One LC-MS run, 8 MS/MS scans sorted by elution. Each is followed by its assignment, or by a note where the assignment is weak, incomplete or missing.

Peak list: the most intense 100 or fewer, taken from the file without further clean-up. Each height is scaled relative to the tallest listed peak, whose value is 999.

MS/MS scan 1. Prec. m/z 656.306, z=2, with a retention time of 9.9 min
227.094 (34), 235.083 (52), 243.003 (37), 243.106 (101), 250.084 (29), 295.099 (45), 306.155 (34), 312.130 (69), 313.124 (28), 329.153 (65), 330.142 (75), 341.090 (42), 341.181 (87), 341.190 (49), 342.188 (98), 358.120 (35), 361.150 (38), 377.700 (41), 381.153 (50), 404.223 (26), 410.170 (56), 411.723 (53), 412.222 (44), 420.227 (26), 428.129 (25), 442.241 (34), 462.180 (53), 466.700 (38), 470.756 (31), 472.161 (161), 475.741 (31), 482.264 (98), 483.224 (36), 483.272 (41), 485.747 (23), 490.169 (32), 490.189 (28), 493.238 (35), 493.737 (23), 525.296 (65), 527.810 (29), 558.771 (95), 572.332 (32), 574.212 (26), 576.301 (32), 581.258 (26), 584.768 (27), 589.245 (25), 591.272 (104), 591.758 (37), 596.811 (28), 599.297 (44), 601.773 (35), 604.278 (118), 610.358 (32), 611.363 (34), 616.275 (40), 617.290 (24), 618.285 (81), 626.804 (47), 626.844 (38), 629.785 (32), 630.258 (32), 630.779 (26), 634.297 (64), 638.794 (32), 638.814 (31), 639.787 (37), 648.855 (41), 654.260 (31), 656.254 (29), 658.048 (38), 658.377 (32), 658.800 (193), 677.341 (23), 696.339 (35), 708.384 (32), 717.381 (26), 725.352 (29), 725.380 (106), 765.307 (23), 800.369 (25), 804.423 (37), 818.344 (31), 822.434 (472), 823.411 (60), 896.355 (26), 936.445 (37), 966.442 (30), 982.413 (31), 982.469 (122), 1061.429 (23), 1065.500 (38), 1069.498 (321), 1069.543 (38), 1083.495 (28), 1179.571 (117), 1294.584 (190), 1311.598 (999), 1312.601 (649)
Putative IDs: no confident match

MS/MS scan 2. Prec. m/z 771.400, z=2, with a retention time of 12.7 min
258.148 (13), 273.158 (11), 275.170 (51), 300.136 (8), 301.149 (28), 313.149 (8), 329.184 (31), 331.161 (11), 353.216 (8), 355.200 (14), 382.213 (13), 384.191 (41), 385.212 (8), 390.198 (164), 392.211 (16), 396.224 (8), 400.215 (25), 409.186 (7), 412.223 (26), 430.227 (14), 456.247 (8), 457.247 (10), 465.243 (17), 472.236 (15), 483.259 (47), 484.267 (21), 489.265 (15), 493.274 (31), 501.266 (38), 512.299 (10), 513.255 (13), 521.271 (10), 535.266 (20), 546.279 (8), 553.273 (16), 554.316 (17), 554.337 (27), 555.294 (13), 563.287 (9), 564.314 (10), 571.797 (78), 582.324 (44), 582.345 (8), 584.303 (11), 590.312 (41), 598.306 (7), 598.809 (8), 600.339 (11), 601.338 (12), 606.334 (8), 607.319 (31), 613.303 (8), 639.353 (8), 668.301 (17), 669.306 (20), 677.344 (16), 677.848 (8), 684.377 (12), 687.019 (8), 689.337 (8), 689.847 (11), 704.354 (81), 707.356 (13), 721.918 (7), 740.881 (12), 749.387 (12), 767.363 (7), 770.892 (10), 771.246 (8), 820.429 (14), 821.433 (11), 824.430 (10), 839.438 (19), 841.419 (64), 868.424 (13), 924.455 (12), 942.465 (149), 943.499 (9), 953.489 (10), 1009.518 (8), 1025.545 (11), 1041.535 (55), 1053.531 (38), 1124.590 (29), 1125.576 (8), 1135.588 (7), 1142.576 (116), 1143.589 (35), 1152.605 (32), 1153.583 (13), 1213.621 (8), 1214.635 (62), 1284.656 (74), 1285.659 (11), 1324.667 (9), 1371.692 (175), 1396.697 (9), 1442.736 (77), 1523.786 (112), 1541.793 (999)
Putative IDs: no reliable match
Seems to contain ions of: VASAATVTHNTVNGAK, 2+, precursor 770.91. Ions: y3+ 275.170, b4+ 329.184, b6+ 501.266, b7+ 600.339, b11+ 1053.531, b12+ 1152.605

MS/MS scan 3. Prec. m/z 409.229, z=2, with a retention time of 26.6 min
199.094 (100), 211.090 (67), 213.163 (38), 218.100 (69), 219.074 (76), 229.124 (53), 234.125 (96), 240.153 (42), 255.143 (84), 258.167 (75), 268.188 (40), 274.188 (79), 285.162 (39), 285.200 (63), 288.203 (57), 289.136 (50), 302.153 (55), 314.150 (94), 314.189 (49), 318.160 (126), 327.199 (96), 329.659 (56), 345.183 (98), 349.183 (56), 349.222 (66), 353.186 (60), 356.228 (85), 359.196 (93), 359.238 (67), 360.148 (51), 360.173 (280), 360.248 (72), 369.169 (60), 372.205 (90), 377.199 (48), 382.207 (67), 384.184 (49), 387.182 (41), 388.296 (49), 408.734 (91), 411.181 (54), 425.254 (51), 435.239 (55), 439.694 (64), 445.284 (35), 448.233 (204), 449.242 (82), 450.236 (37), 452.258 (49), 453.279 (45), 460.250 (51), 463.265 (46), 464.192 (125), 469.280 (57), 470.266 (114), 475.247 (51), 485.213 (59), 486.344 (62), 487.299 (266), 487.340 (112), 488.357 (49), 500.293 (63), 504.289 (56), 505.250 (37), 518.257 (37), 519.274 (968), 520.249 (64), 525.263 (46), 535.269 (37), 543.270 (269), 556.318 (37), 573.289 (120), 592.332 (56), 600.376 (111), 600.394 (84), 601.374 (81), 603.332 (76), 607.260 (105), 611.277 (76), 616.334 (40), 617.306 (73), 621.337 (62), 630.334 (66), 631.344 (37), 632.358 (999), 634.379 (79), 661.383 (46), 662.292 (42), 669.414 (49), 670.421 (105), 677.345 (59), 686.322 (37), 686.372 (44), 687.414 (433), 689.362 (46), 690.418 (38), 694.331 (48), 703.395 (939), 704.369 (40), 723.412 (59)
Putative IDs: no reliable match
Seems to contain ions of: IALAAAMR, 2+, precursor 408.74. Ions: y3+ 377.199, y4+ 448.233, y5+ 519.274, y6+ 632.358, y7+ 703.395

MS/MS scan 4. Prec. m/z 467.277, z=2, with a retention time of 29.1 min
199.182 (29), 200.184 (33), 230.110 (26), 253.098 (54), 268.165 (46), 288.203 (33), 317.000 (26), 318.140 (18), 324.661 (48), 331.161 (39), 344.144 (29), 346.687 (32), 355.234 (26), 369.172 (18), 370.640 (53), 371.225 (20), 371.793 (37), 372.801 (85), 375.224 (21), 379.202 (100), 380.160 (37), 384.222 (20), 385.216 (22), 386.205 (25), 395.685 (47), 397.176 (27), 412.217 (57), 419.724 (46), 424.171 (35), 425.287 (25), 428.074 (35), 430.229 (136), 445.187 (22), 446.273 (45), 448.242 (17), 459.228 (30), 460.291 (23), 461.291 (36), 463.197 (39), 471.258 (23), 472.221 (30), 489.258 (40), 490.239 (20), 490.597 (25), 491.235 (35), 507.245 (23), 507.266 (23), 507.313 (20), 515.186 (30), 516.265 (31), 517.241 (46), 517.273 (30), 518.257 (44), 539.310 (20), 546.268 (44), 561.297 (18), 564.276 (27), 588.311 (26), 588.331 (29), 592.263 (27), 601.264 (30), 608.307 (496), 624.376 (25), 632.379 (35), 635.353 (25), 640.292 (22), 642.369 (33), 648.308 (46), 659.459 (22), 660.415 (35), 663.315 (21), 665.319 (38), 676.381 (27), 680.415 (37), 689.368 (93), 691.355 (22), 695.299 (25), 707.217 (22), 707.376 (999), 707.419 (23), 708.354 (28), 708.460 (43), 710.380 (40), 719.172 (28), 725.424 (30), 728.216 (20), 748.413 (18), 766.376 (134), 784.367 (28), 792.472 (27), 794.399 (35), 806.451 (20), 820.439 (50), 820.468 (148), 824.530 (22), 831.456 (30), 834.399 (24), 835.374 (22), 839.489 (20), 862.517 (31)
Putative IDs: unidentified

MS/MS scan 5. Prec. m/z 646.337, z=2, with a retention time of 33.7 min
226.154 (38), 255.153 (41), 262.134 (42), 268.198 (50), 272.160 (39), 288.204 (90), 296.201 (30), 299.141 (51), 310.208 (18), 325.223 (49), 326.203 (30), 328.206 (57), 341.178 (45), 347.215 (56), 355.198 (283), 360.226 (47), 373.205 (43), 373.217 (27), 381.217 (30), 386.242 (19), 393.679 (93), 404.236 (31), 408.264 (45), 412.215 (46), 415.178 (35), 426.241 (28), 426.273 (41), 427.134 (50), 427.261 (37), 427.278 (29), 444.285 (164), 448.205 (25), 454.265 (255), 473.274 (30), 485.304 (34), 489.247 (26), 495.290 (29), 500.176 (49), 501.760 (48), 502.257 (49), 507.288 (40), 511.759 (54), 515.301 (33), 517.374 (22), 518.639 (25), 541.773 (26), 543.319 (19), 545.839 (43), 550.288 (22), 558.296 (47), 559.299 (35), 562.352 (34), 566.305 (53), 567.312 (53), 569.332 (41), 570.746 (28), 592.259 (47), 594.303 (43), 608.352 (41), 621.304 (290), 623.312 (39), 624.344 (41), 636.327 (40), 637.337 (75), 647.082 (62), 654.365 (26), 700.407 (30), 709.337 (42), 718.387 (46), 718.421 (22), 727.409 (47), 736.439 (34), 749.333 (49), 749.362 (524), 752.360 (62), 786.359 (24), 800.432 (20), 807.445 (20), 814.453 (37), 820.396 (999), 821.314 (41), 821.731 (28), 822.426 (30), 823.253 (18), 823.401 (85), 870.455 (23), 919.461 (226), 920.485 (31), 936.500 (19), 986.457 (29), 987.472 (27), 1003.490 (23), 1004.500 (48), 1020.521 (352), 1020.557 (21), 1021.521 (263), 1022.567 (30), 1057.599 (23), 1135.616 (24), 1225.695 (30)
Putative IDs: unidentified

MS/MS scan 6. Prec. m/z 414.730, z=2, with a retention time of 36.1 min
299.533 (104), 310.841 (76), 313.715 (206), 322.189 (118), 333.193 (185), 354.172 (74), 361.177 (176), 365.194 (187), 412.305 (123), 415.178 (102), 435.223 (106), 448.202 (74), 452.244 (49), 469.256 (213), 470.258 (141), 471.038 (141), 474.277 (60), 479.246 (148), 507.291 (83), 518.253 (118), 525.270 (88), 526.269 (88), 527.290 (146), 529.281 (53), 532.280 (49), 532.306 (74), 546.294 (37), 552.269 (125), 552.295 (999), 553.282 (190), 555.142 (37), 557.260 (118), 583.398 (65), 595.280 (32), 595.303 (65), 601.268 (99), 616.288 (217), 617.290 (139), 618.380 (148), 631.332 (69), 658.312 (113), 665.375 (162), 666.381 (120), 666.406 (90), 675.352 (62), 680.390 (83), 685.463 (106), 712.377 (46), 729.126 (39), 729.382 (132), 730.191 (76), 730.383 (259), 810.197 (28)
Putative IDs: no confident match

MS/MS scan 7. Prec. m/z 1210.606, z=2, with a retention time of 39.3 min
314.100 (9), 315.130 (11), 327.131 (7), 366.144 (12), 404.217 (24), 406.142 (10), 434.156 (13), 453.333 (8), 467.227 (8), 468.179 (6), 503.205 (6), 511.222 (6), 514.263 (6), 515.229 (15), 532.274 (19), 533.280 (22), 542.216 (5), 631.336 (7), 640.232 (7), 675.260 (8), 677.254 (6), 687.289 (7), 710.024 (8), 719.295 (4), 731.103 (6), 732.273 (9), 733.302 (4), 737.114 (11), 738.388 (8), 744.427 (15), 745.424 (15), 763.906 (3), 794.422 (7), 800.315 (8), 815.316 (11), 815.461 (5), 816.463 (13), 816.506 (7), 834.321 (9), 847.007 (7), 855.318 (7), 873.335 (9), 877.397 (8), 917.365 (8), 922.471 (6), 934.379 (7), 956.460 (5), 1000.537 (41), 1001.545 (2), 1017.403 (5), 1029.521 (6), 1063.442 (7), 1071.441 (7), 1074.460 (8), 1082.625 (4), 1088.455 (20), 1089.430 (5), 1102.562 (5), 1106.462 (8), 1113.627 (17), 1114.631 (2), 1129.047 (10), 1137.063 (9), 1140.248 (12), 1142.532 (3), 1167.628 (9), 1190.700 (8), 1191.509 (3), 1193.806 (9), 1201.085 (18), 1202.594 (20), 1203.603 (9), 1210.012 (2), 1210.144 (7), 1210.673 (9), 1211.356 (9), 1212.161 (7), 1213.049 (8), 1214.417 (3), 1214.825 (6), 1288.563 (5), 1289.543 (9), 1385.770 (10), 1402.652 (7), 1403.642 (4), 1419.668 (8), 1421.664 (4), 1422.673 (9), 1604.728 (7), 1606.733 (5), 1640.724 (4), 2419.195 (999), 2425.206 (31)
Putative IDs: not identified
Seems to contain ions of: TNDTAGDGTTTATVLGQAIVQEGAK, 2+, precursor 1210.10. Ions: y4+ 404.217, y5+ 532.274, b7+ 675.260, y7+ 744.427, y8+ 815.461, b10+ 934.379, y10+ 1000.537, b12+ 1106.462, y11+ 1113.627, b15+ 1419.668

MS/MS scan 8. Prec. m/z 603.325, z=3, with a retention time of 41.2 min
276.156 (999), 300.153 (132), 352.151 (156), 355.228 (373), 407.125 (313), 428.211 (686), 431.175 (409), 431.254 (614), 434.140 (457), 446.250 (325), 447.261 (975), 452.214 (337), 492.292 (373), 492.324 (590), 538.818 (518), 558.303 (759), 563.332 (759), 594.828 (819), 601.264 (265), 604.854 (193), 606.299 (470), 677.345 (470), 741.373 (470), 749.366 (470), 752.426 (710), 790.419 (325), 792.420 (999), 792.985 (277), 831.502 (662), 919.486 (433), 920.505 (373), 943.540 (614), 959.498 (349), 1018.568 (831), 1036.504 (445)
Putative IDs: no peptide assigned

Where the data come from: Sample origin: Brucella abortus. The study characterises Mpc, a lipid transport complex with homology to the Mla and Pqi systems, in Brucella abortus, looking at its roles in envelope stress tolerance, macrophage survival and outer membrane vesicle lipid composition. This proteomics dataset is a Strep-tag pull-down of MpcA from a strain carrying chromosomal MpcA-StrepTag, used to identify its interaction partners. Recorded for this sample: material: cell lysate; extract: Strep-tag affinity pull-down of MpcA (MagStrep XT beads). Cleavage enzyme: trypsin. Source instrument: timsTOF Pro.